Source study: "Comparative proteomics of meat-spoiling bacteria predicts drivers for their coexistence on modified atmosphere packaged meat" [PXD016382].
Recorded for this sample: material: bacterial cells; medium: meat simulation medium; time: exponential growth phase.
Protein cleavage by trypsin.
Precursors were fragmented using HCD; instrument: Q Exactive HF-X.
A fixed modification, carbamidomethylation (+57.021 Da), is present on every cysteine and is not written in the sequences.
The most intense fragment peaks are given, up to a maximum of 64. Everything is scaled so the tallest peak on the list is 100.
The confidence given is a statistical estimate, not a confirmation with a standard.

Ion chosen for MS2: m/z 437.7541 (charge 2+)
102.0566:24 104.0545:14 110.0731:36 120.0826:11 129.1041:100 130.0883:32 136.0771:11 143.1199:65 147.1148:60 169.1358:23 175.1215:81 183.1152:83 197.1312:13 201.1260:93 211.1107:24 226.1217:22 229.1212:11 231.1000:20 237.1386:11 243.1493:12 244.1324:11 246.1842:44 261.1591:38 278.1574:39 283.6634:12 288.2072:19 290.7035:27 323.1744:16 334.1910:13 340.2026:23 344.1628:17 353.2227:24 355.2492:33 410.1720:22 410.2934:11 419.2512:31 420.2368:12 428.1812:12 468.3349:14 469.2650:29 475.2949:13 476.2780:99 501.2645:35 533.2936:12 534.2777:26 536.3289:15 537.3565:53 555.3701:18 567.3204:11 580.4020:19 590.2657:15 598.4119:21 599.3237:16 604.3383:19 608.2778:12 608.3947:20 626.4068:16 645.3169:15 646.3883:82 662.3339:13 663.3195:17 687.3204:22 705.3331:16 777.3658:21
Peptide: EVGITEVK (95%)
Elemental formula: C38H67N9O14; Error: +14.7 ppm; Matched intensity: 32%; Cleavages seen: 4 of 7; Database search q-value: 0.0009; Source protein: Cd(2+)-exporting ATPase (cadA, A0A7Z8CZW0); Residues: 457-464; Observed mass: 873.494 Da
Assigned peaks:
147.1148  y1
246.1842  y2
476.2780  y4
646.3883  y6
229.1212  b2
129.1041  y1-H2O
130.0883  y1-NH3
211.1107  b2-H2O
102.0566  a1
201.1260  a2